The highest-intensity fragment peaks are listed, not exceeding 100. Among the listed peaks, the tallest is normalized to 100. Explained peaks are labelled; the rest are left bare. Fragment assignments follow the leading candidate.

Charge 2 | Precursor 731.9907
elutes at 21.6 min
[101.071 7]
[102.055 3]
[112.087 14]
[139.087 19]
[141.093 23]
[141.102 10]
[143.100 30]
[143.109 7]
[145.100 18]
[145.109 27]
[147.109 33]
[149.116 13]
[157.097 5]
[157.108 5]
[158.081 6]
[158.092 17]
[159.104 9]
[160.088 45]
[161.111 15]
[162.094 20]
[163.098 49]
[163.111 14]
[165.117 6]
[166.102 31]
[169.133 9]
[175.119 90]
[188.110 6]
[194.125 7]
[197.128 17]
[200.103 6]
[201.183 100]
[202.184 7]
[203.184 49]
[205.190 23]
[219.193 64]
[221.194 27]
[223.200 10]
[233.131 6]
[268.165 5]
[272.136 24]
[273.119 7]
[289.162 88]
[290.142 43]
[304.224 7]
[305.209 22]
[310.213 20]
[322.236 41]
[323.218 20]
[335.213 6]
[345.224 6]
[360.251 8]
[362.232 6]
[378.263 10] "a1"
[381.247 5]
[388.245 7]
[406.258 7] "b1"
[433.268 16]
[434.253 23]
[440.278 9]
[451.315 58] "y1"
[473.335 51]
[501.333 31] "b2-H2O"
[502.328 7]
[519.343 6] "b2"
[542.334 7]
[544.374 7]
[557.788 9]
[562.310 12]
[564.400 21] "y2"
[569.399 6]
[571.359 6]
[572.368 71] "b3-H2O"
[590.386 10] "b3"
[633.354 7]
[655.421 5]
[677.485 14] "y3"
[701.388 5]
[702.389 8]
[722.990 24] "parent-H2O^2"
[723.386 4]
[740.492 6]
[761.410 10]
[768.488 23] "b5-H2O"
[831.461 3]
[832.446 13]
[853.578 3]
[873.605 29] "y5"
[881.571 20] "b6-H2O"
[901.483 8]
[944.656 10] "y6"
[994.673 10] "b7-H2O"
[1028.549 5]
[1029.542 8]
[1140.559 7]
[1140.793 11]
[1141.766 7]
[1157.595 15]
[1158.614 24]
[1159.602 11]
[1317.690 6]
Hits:
  (itraq8)-TLAPVIIK(itraq8) - very strong
Formula: C55[13C]14H123N15[15N]2O16 | Intensity explained: 19% | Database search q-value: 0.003 | Source protein: Two-component sensor histidine kinase (MAE_39190, B0JQ17) | Taxon: Microcystis aeruginosa | Order taken from the database: P4-V5

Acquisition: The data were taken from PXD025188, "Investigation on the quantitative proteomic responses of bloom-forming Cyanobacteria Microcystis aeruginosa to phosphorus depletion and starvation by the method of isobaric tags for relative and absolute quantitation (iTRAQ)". This sample is of Microcystis aeruginosa origin. Recorded for this sample: strain: FACHB-905; material: cells; medium: BG-11 with varied phosphorus; time: 7 days; mixed conditions: phosphorus 5.4 mg/L (2 replicates), 0.054 mg/L (3 replicates), 0 mg/L (3 replicates); fraction: SCX fraction 5. Digestion: trypsin. Instrument: Q Exactive HF (fragmentation by HCD).